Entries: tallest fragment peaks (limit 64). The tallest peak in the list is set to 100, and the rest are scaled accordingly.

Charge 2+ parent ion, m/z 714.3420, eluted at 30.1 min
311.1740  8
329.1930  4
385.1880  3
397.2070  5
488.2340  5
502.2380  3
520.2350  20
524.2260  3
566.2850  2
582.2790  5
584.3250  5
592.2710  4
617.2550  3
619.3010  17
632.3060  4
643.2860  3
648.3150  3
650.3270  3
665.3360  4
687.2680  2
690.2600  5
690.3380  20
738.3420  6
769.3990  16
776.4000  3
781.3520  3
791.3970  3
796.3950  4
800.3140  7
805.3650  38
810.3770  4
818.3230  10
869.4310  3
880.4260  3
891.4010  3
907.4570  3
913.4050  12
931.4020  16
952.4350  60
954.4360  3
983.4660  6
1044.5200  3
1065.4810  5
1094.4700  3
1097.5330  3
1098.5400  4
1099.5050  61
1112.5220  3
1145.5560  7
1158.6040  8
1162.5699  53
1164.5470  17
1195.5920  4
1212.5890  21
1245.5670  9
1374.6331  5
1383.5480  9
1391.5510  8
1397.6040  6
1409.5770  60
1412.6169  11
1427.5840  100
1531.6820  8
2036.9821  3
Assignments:
y4	520.2350
y5 +V	619.3010
y6 +A	690.3380
y7 +D	805.3650
y8 +F	952.4350
y9 +F	1099.5050
y10 +I	1212.5890
b6	738.3420
y11-H2O++	648.3150
b3-H2O	311.1740
Candidate: NTIFFDAVQC[Carbamidomethyl]GR - firm
Molecular formula: C62H94N18O19S; Theoretical neutral mass: 1426.6663 Da; Cleavages seen: 7 of 11; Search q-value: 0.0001; Order taken from the database: N1-T2, Q9-R12

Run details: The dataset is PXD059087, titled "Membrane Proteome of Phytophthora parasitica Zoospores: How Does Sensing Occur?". In terms of species, the sample is from Phytophthora nicotianae. Conditions of this sample: material: zoospore flagella membrane fraction; time: zoospore stage; medium: V8 liquid medium, then 2% water agar for 7 days, zoospores released in water; extract: membrane-enriched (Mem-PER), SDS-PAGE gel band in-gel tryptic digest. Peptides were produced with trypsin as the protease. Which instrument? timsTOF Pro.